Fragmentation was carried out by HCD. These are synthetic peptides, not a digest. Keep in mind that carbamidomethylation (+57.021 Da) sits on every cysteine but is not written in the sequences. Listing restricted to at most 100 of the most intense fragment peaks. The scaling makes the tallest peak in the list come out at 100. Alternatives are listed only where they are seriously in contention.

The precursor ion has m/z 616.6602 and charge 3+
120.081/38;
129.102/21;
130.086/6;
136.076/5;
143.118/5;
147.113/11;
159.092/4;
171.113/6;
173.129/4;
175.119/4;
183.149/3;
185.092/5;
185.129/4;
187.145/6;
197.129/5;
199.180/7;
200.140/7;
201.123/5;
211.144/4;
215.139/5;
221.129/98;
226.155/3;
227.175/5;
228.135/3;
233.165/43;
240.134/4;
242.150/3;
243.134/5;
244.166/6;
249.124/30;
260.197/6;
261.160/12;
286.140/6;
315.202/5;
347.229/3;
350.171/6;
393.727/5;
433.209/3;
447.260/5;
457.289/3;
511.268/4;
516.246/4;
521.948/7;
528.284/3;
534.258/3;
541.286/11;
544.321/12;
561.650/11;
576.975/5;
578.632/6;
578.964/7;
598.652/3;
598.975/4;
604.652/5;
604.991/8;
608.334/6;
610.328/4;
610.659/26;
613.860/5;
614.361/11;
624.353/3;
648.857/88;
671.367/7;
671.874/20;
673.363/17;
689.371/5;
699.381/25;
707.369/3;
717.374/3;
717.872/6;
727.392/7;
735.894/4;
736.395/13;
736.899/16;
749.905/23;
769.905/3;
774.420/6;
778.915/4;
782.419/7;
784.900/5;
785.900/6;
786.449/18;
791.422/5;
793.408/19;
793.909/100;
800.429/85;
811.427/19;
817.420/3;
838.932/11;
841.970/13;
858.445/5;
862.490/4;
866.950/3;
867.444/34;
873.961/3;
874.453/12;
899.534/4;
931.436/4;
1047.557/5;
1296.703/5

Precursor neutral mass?
Computed: 1846.959 Da. Method: (m/z − 1.00728) × 3.

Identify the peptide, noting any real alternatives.
TFTTTPGGWLLESGRPK
Estimated probability: 0.99

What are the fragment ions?
147.113 → y1
244.166 → y2
457.289 → y4
544.321 → y5
673.363 → y6
786.449 → y7
393.727 → y7^2
899.534 → y8
1296.703 → y12
648.857 → y12^2
699.381 → y13^2
749.905 → y14^2
800.429 → y15^2
873.961 → y16^2
249.124 → b2
350.171 → b3
129.102 → y1-18
130.086 → y1-17
226.155 → y2-18
791.422 → y15-18^2
433.209 → b4-18
534.258 → b5-18
931.436 → b9-18
793.909 → b15-18^2
221.129 → a2
610.659 → p-18^3
199.180 → int. LL-28
215.139 → int. LE-28
227.175 → int. LL
243.134 → int. LE
511.268 → int. PGGWL
624.353 → int. PGGWLL
120.081 → Imm-F
159.092 → Imm-W

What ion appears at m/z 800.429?
Peak at m/z 800.429, assigned y15^2: the last 15 residues (TTTPGGWLLESGRPK), charge 2+.

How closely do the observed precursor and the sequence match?
Computed m/z 616.6599, giving +0.6 ppm error.